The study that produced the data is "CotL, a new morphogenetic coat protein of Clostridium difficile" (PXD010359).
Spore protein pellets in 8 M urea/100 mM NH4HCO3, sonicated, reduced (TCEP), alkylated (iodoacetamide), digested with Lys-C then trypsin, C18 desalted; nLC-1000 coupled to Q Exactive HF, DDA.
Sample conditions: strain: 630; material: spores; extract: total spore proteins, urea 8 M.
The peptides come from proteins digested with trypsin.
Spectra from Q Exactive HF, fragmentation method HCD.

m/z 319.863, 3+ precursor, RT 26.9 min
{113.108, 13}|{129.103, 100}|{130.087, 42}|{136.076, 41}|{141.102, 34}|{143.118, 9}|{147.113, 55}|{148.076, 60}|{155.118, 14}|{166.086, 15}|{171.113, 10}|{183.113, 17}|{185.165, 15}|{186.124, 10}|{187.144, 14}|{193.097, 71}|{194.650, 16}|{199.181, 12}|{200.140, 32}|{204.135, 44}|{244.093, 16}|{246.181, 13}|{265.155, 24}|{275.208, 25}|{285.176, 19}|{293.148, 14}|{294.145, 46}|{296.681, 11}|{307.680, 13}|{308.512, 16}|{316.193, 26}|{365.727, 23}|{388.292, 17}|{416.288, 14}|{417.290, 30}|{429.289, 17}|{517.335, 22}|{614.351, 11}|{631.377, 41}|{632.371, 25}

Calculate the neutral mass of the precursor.
From (m/z − 1.00728) × 3 we get 956.567 Da.

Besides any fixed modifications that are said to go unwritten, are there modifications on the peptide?
No modifications to list.

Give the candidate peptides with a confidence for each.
{"NLVNEIKK": "high, 99%"}

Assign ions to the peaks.
147.113 = y1; 275.208 = y2; 388.292 = y3; 194.650 = y3^2; 517.335 = y4; 631.377 = y5; 316.193 = y5^2; 365.727 = y6^2; 129.103 = y1-H2O; 130.087 = y1-NH3; 614.351 = y5-NH3; 307.680 = y5-NH3^2; 200.140 = a2